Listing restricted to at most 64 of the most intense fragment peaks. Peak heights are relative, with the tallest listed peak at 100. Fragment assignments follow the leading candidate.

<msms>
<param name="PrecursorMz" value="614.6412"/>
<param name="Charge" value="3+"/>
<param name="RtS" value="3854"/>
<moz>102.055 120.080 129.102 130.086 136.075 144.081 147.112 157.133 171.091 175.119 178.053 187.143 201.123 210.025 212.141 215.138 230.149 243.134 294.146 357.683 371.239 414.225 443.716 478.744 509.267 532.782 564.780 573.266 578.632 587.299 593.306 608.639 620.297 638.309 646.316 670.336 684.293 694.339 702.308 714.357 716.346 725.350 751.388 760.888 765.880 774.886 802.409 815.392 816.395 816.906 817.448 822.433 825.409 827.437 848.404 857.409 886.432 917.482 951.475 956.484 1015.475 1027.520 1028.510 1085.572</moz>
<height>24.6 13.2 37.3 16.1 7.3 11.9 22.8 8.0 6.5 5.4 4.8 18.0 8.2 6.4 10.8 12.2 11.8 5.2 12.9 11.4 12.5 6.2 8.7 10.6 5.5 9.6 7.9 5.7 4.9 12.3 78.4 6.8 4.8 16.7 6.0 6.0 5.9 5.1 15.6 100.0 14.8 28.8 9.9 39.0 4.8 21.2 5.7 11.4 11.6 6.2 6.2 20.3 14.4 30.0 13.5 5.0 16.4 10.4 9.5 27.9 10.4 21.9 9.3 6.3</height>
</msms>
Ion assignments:
- y1 +K, 147.112
- y2 +M[Oxidation], 294.146
- y6, 702.308
- y7 +I, 815.392
- y8 +A, 886.432
- y8++, 443.716
- y9 +E, 1015.475
- y10++ +I, 564.780
- b2 +TI, 215.138
- b3 +R, 371.239
- b6 +PMD, 714.357
- b6++, 357.683
- b7 +I, 827.437
- b7++, 414.225
- b8 +E, 956.484
- b8++, 478.744
- b9 +A, 1027.520
- b11++ +IE[Cation:Na], 646.316
- b13++ +AS, 725.350
- b14++ +V, 774.886
- b15++ +M[Oxidation], 848.404
- y1-H2O, 129.102
- y1-NH3, 130.086
- y2-CH4SO, 230.149
- y6-CH4SO, 638.309
- y6-H2O, 684.293
- y7-CH4SO, 751.388
- y8-CH4SO, 822.433
- y9-CH4SO, 951.475
- y10-CH4SO++, 532.782
- b13-H2O++, 716.346
- b14-H2O++, 765.880
- a2, 187.143
- prec-CH4SO+++, 593.306
- prec-H2O+++, 608.639
- int. IE, 243.134
- imm. E, 102.055
- y7 13C, 816.395
- b9 13C, 1028.510
Putative peptide: TIRPMDIEAIEASVM[Oxidation]K and a sodium ion in place of a proton (+21.982 Da), position not fixed by the fragments, good, 90%
Neutral mass: 1840.902 Da

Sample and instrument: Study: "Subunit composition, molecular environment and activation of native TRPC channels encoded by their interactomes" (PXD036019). The study covers Mus musculus and Rattus norvegicus. Conditions of this sample: material: brain plasma membrane-enriched fraction; genotype: TRPC1 knockout; treatment: affinity purification with anti-TRPC1 antibodies (1A+1B); extract: solubilised in ComplexioLyte CL-91. Proteins were cut into peptides with trypsin.